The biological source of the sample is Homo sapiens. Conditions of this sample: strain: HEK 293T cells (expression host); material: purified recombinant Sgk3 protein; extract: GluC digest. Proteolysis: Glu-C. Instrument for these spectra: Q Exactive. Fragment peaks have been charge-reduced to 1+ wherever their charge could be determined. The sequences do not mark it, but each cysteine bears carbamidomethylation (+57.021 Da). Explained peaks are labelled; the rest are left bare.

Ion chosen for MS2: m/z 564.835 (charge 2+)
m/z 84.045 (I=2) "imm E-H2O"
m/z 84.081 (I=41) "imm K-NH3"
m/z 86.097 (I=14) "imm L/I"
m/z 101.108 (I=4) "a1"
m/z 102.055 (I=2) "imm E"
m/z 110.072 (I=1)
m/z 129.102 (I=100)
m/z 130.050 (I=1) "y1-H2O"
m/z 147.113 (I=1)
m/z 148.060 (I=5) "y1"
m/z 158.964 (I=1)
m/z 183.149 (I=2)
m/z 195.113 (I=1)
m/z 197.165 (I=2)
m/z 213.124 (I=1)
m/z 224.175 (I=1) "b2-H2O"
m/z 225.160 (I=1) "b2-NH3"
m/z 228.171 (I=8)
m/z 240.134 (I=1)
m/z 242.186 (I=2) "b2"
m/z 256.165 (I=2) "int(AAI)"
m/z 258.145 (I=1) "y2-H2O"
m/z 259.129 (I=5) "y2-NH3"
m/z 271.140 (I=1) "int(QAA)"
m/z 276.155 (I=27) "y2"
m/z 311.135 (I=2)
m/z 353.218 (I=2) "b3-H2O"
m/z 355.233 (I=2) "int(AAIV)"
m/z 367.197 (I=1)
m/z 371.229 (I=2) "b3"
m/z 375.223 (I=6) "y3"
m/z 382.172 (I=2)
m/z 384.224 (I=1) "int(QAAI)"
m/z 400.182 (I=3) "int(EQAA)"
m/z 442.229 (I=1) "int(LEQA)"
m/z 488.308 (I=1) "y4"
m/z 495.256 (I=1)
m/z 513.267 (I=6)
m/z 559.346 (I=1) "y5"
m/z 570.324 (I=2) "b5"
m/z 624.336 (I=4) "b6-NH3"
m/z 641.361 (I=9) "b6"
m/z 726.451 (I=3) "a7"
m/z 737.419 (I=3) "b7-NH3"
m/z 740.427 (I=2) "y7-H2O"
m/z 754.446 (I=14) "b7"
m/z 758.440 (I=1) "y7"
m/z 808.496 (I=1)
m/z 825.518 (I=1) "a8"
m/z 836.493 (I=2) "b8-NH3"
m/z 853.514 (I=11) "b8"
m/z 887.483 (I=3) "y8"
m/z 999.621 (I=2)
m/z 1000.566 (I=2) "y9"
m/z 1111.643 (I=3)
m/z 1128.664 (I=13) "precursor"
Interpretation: KLEQAAIVKE
Confidence: 99%
Calculated monoisotopic mass: 1127.6550 Da; Matched intensity: 59%; Bond coverage: 8 of 9; Source protein: Peptidyl-prolyl cis-trans isomerase FKBP5 (FKBP5, Q13451); Residues whose order the peaks leave open: Q4-A5